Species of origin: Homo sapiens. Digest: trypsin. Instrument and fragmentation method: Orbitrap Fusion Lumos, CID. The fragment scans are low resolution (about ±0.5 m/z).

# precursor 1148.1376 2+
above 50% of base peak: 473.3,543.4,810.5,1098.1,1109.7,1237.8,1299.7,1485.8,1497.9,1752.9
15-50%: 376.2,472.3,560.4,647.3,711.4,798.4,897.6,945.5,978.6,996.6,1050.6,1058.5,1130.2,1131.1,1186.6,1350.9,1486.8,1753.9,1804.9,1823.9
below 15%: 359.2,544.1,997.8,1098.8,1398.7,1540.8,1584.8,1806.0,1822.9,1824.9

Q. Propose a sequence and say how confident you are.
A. [TMT6plex]-ELAPAVSVLQLFC[Trioxidation]SSPK[TMT6plex]
Confidence in the match: strong, 90%

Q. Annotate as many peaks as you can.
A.
y1 376.2
y2 473.3
y3 560.4
y4 647.3
y5 798.4
y6 945.5
y7 1058.5
y8 1186.6
y9 1299.7
y10 1398.7
y11 1485.8
y12 1584.8
y14 1752.9
y15 1823.9
b1 359.2
b2 472.3
b3 543.4
b5 711.4
b6 810.5
b7 897.6
b8 996.6
b9 1109.7
b10 1237.8
b11 1350.9
b12 1497.9
b15 1822.9
b8-H2O 978.6
b15-H2O 1804.9
b8 13C 997.8
y11 13C 1486.8
y14 13C 1753.9
y15 13C 1824.9

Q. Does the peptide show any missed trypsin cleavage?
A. There are none.